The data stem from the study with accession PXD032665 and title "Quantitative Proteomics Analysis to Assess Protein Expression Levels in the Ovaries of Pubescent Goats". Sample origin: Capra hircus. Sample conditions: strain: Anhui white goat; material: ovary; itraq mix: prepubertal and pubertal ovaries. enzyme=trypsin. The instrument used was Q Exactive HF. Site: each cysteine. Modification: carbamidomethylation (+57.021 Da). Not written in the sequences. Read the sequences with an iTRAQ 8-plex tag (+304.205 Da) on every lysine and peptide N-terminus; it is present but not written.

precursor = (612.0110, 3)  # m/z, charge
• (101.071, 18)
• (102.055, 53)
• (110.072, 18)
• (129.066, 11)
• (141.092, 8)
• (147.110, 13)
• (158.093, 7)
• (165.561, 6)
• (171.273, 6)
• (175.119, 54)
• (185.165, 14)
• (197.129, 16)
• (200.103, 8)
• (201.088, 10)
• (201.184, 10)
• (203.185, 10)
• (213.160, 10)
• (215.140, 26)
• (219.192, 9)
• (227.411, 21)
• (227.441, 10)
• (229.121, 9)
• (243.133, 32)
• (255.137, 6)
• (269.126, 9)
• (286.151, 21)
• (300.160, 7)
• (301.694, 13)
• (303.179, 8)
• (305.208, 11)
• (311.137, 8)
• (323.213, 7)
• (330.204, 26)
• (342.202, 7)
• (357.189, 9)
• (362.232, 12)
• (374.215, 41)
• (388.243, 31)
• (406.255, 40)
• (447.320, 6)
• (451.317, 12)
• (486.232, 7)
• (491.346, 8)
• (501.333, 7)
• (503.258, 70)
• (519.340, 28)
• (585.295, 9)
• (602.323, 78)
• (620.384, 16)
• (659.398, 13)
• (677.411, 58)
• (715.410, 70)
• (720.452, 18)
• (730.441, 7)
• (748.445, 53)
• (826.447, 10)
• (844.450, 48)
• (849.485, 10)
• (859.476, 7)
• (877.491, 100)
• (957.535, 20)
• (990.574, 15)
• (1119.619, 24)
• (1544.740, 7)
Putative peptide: TLTGAELELVEAQR, 99%
Modified residues: only the fixed ones; Monoisotopic mass: 1833.0150 Da; Error: -2.1 ppm; Backbone bonds with an ion: 13 of 13; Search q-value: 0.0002; Order not fixed by the main ion series: none
Peak annotations:
• (101.071, 18) (imm. Q)
• (102.055, 53) (imm. E)
• (110.072, 18) (?)
• (129.066, 11) (internal GA)
• (141.092, 8) (?)
• (147.110, 13) (?)
• (158.093, 7) (y1-NH3)
• (165.561, 6) (?)
• (171.273, 6) (?)
• (175.119, 54) (y1)
• (185.165, 14) (internal LV-CO)
• (197.129, 16) (internal LT-H2O)
• (200.103, 8) (internal AQ)
• (201.088, 10) (internal AE)
• (201.184, 10) (?)
• (203.185, 10) (?)
• (213.160, 10) (internal LV)
• (215.140, 26) (internal LT)
• (219.192, 9) (?)
• (227.411, 21) (?)
• (227.441, 10) (?)
• (229.121, 9) (?)
• (243.133, 32) (internal EL)
• (255.137, 6) (?)
• (269.126, 9) (?)
• (286.151, 21) (y2-NH3)
• (300.160, 7) (?)
• (301.694, 13) (?)
• (303.179, 8) (y2)
• (305.208, 11) (?)
• (311.137, 8) (?)
• (323.213, 7) (?)
• (330.204, 26) (?)
• (342.202, 7) (internal ELV)
• (357.189, 9) (y3-NH3)
• (362.232, 12) (?)
• (374.215, 41) (y3)
• (388.243, 31) (?)
• (406.255, 40) (b1)
• (447.320, 6) (?)
• (451.317, 12) (?)
• (486.232, 7) (y4-NH3)
• (491.346, 8) (a2)
• (501.333, 7) (b2-H2O)
• (503.258, 70) (y4)
• (519.340, 28) (b2)
• (585.295, 9) (y5-NH3)
• (602.323, 78) (y5)
• (620.384, 16) (b3)
• (659.398, 13) (b4-H2O)
• (677.411, 58) (b4)
• (715.410, 70) (y6)
• (720.452, 18) (a5)
• (730.441, 7) (b5-H2O)
• (748.445, 53) (b5)
• (826.447, 10) (y7-H2O)
• (844.450, 48) (y7)
• (849.485, 10) (?)
• (859.476, 7) (b6-H2O)
• (877.491, 100) (b6)
• (957.535, 20) (y8)
• (990.574, 15) (b7)
• (1119.619, 24) (b8)
• (1544.740, 7) (?)